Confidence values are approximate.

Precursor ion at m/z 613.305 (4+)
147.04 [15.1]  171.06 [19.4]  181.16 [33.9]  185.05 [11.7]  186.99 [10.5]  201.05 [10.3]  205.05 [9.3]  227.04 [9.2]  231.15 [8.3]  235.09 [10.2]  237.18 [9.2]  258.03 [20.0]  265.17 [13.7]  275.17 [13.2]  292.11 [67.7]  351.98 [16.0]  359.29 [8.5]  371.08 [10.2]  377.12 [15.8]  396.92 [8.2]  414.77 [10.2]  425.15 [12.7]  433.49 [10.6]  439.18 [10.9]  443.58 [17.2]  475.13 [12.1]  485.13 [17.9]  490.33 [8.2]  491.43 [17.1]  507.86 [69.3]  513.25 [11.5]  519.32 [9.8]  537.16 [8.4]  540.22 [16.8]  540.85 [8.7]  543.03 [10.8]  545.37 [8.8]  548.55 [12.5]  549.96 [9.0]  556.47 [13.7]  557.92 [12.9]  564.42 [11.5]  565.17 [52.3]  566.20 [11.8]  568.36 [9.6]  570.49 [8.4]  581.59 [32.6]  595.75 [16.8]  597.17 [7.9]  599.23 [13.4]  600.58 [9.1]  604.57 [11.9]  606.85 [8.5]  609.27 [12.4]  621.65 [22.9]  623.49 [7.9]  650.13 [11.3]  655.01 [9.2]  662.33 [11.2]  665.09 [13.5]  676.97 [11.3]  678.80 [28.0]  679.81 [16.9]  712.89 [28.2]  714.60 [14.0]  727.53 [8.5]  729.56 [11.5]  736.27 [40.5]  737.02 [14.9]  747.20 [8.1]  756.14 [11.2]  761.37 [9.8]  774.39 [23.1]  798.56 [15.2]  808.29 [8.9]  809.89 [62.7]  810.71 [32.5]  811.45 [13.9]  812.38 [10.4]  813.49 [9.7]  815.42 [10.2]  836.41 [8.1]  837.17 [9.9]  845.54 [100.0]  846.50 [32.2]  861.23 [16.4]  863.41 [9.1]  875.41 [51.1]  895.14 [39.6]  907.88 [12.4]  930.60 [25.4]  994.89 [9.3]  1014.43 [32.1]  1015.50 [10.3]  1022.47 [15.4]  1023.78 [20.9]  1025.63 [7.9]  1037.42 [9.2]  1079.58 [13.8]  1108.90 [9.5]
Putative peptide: YQLGEAVAFDNIDKAPEERER, firm
Modifications: none
Monoisotopic mass: 2449.1874 Da
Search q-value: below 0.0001
From protein: Elongation factor Tu (tuf, E8RK92)
Species: Filifactor alocis
Order not fixed by the main ion series: Y1-Q2, N11-D13, K14-A15, P16-R21
What each peak is: 845.54 y14^2; 507.86 y8^2; 292.11 b2; 809.89 y13^2; 736.27 y12^2; 895.14 y15^2; 1014.43 y8; 678.80 y11^2; 930.60 y16^2; 1023.78 y18^2; 662.33 b6; 1015.50 y8 M+1; 815.42 y6; 761.37 b7; 994.89 y17^2; 597.17 y15^3

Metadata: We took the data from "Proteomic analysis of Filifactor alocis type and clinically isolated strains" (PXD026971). Source organism: Filifactor alocis. Recorded for this sample: material: cells; medium: fastidious anaerobe agar; time: 3 days; extract: tryptic digest (PreOmics iST). Peptides were generated by digestion with trypsin. Measured on Orbitrap Fusion (HCD). The fragment scans are low resolution (about ±0.5 m/z).